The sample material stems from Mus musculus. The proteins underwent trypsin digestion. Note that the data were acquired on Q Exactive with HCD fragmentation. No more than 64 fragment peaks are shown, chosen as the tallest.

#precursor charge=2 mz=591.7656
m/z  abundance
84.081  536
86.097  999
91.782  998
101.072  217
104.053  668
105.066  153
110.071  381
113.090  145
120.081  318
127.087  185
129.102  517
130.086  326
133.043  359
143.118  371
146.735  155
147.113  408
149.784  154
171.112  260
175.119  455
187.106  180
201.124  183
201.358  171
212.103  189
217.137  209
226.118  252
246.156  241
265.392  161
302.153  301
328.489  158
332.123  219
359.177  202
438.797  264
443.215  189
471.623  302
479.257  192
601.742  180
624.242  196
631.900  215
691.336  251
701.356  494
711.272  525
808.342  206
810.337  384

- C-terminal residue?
  Arginine, R.

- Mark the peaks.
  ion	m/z
y1 +R	175.119
y5	624.242
y6 +S	711.272
y7 +V	810.337
b2 +LG	171.112
b3 +M	302.153
a2	143.118
int GMAV	359.177
L/I immonium	86.097
M immonium	104.053
C(cam) immonium	133.043

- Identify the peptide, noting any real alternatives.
  LGMAVSSDSC(+57.02)R
Confidence: 99%

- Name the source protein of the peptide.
  COMM domain-containing protein 6 (Commd6, Q3V4B5), residues 28 to 38.

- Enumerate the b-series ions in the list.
  b2 and b3.

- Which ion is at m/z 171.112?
  m/z 171.112 is labelled b2, which refers to the first 2 residues (LG), charge 1+.